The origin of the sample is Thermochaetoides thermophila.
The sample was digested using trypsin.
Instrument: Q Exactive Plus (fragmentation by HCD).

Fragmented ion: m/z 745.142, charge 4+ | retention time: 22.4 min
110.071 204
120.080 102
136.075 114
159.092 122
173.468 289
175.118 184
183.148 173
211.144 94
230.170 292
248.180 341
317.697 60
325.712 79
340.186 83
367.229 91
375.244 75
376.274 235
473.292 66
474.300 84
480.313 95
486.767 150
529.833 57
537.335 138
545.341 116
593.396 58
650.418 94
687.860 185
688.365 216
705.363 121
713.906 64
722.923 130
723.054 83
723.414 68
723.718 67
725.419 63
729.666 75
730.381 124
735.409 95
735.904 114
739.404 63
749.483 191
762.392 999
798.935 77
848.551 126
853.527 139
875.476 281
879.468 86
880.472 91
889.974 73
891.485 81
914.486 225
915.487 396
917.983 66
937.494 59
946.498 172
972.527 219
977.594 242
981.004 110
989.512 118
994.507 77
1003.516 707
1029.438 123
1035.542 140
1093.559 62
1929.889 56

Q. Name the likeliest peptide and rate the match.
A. (+229.16)-HILGVVEPGTHGSTYGGNPLGC(+57.02)AVSIR, 99%

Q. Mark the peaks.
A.
imm H 110.071
imm Y 136.075
y1 175.118
int. PL-CO 183.148
int. PL 211.144
cleaved tag 230.170
b4++ 325.712
b1 367.229
b5++ 375.244
y4 474.300
b2 480.313
y9++ 486.767
y5 545.341
b3 593.396
b4 650.418
y6 705.363
b12++ 713.906
b5 749.483
y7 762.392
b14-H2O++ 798.935
b6 848.551
y8 875.476
b15-H2O++ 880.472
b16++ 917.983
b17-H2O++ 937.494
b17++ 946.498
y9 972.527
b7 977.594
b18-H2O++ 994.507
b18++ 1003.516